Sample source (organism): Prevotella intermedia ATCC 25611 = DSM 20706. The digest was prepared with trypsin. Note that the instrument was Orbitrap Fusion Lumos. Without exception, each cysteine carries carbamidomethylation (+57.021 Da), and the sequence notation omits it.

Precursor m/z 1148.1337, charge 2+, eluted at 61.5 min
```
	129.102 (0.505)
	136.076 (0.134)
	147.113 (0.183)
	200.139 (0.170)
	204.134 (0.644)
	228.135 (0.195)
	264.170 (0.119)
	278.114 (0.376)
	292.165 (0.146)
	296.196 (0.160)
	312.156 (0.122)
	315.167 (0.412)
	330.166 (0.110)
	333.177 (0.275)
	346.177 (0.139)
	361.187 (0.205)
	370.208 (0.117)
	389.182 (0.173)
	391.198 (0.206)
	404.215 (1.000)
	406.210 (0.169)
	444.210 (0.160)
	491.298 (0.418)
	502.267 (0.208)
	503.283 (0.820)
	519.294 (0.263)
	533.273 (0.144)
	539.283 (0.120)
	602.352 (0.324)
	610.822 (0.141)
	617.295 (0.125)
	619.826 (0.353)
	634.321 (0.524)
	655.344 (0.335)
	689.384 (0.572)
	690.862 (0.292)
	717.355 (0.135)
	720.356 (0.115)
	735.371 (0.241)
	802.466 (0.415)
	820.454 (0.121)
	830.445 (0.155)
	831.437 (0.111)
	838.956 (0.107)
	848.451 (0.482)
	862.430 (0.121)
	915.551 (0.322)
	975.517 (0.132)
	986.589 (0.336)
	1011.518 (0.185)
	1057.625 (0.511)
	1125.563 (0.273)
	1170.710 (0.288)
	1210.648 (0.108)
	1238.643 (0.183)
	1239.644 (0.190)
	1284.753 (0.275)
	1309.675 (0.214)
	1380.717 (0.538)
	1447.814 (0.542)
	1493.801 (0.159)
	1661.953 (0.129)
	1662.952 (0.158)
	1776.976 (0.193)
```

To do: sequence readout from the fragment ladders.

The uncharged mass of the precursor at m/z 1148.1337 (2+) is 2294.253 Da.

y ions: C-terminus first, starting mass water plus a proton (19.018):
y1 147.113: +128.095 = K
y2 204.134: +57.021 = G
y3 333.177: +129.043 = E
y4 404.215: +71.038 = A
y5 503.283: +99.068 = V
y6 602.352: +99.069 = V
y7 689.384: +87.032 = S
y8 802.466: +113.082 = L/I
y9 915.551: +113.085 = L/I
y10 986.589: +71.038 = A
y11 1057.625: +71.036 = A
y12 1170.710: +113.085 = L/I
y13 1284.753: +114.043 = N
y14 1447.814: +163.061 = Y
y16 1661.953: +214.139 = a gap consistent with L/I + T
y17 1776.976: +115.023 = D
The gap from the last y ion to the whole peptide (MH+) is 518.28, which corresponds to a stretch that the mass alone does not identify

b ions, from the N-terminus, starting at a proton (1.007):
b2 292.165: +291.158 = a gap consistent with K + Y
b3 406.210: +114.045 = N
b4 519.294: +113.084 = L/I
b5 634.321: +115.027 = D
b6 735.371: +101.050 = T
b7 848.451: +113.080 = L/I
b8 1011.518: +163.067 = Y
b9 1125.563: +114.045 = N
b10 1238.643: +113.080 = L/I
b11 1309.675: +71.032 = A
b12 1380.717: +71.042 = A
b13 1493.801: +113.084 = L/I

Reading, N- to C-terminus: [gap 291.158]NLDTLYNLAALLSVVAEGK (unresolved stretches are given as masses). Any L could be I.

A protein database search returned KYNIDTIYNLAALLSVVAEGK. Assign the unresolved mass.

The gap of 291.158 is KY, calculated 291.158.
Its calculated mass is 2294.252 Da, and the precursor gives 2294.253.

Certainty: secure
Marked peaks:
m/z 129.102: y1-H2O
m/z 136.076: imm Y
m/z 147.113: y1
m/z 200.139: int(NI-CO)
m/z 204.134: y2
m/z 228.135: int(NI)
m/z 264.170: a2
m/z 278.114: int(YN)
m/z 292.165: b2
m/z 312.156: int(IDT-H2O)
m/z 315.167: y3-H2O
m/z 330.166: int(IDT)
m/z 333.177: y3
m/z 370.208: int(NLAA)
m/z 389.182: b3-NH3
m/z 391.198: int(YNI)
m/z 404.215: y4
m/z 406.210: b3
m/z 444.210: int(NIDT)
m/z 491.298: a4
m/z 502.267: b4-NH3
m/z 503.283: y5
m/z 519.294: b4
m/z 602.352: y6
m/z 610.822: b10-H2O^2+
m/z 617.295: b5-NH3
m/z 619.826: b10^2+
m/z 634.321: b5
m/z 655.344: b11^2+
m/z 689.384: y7
m/z 690.862: b12^2+
m/z 717.355: b6-H2O
m/z 735.371: b6
m/z 802.466: y8
m/z 820.454: a7
m/z 830.445: b7-H2O
m/z 838.956: b15-NH3^2+
m/z 848.451: b7
m/z 915.551: y9
m/z 986.589: y10
m/z 1011.518: b8
m/z 1057.625: y11
m/z 1125.563: b9
m/z 1170.710: y12
m/z 1210.648: a10
m/z 1238.643: b10
m/z 1239.644: b10 isotope
m/z 1284.753: y13
m/z 1309.675: b11
m/z 1380.717: b12
m/z 1447.814: y14
m/z 1493.801: b13
m/z 1661.953: y16
m/z 1662.952: y16 isotope
m/z 1776.976: y17